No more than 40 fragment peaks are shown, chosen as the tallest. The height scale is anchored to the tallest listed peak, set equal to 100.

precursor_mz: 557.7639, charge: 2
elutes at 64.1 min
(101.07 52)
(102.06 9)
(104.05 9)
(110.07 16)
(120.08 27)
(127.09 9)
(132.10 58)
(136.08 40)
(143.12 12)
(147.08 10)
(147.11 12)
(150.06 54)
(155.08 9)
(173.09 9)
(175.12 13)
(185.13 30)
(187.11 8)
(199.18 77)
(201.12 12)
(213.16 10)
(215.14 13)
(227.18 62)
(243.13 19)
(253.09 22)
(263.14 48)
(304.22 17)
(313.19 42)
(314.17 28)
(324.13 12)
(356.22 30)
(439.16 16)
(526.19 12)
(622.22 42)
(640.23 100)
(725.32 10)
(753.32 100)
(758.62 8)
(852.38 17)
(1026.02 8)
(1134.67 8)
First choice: DHADSNIVIM - high, 99%
Mods: none; Elemental formula: C46H75N13O17S; Precursor error: +0.7 ppm; Backbone bonds with an ion: 8 of 9; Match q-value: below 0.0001; Termini: one end was not made by the enzyme; Order taken from the database: D1-H2
Peak identities: imm M (104.05) | imm H (110.07) | y_1 (150.06) | int. IV (213.16) | b_2 (253.09) | y_2 (263.14) | b_3 (324.13) | b_4 (439.16) | b_5 (526.19) | b_6-H2O (622.22) | b_6 (640.23) | a_7 (725.32) | b_7 (753.32) | b_8 (852.38)

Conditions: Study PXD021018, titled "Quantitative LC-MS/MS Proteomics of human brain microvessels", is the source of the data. Sample: Homo sapiens. Label-free quantitative proteomics of microvessels isolated from human brain samples to measure drug-metabolizing enzymes, transporters and other proteins for use in physiologically based pharmacokinetic models. The samples are individual donor brains. Conditions of this sample: material: brain microvessels; extract: tryptic peptides (FASP). Enzyme used for proteolysis: trypsin. Note that the data were acquired on Q Exactive HF with HCD fragmentation.